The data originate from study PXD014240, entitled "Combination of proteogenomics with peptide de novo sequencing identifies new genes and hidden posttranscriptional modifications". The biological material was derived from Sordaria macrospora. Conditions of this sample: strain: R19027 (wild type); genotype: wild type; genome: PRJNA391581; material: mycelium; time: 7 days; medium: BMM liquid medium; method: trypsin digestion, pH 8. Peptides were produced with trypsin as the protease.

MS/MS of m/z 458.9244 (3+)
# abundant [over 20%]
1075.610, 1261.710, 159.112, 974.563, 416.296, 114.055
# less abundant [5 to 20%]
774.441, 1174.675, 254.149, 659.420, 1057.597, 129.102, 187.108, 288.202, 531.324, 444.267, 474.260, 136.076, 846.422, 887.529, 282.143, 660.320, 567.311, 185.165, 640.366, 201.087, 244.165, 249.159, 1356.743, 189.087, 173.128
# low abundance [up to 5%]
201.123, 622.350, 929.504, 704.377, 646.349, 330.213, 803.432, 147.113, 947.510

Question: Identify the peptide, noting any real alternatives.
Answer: (ac)-ASVTSLDKDLRK, probability 0.99

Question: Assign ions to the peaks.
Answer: b1 = 114.06 | y1-H2O = 129.10 | y1 = 147.11 | internal SV-CO = 159.11 | internal VT-CO = 173.13 | internal SV = 187.11 | internal TS = 189.09 | b2 = 201.09 | internal VT = 201.12 | b3-H2O = 282.14 | y5^2+ = 330.21 | y3 = 416.30 | y7^2+ = 444.27 | y4 = 531.32 | y11-H2O^2+ = 622.35 | y5 = 659.42 | y6 = 774.44 | y7 = 887.53 | y8 = 974.56 | y9-H2O = 1057.60 | y9 = 1075.61 | y10 = 1174.68 | y11 = 1261.71

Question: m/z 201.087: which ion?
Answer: At m/z 201.087 the ion is b2, which denotes the first 2 residues (AS), charge 1+.